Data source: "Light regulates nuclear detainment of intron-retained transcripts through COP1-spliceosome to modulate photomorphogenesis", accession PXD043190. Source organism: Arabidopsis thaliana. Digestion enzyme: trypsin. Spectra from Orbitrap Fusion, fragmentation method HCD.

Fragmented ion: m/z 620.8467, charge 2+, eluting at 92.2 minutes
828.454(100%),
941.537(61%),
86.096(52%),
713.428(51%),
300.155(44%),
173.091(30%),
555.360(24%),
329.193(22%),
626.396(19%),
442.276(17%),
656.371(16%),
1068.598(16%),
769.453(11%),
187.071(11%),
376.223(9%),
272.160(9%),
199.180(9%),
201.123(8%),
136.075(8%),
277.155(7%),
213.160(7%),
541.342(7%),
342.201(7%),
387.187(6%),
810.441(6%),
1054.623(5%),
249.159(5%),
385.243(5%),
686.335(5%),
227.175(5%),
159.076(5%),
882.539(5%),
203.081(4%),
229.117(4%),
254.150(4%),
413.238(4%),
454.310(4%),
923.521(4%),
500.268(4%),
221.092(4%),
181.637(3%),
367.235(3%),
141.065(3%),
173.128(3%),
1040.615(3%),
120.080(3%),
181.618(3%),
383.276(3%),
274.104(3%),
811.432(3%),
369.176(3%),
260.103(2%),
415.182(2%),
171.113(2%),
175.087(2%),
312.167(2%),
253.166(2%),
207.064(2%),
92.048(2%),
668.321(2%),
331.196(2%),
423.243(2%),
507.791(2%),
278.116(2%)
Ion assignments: L/I immonium = 86.096 | a2 = 159.076 | y2 = 173.091 | b2 = 187.071 | int(IL-CO) = 199.180 | int(DI-CO) = 201.123 | int(IL) = 227.175 | int(DI) = 229.117 | a3 = 272.160 | int(DSA) = 274.104 | b3 = 300.155 | y3-NH3 = 312.167 | y3 = 329.193 | int(DIL) = 342.201 | int(LLR) = 383.276 | a4 = 385.243 | int(LDSA) = 387.187 | b4 = 413.238 | y4 = 442.276 | int(ALLR) = 454.310 | y5 = 555.360 | y6 = 626.396 | b7-H2O = 668.321 | b7 = 686.335 | y7 = 713.428 | y8-H2O = 810.441 | y8-NH3 = 811.432 | y8 = 828.454 | y9-H2O = 923.521 | y9 = 941.537 | y10 = 1054.623 | b10 = 1068.598
First choice: ADILDSALLRPG - 99%
Elemental formula: C54H93N15O18
Observed mass: 1239.679 Da
Termini: one end was not made by the enzyme
Residues whose order the peaks leave open: A1-D2, P11-G12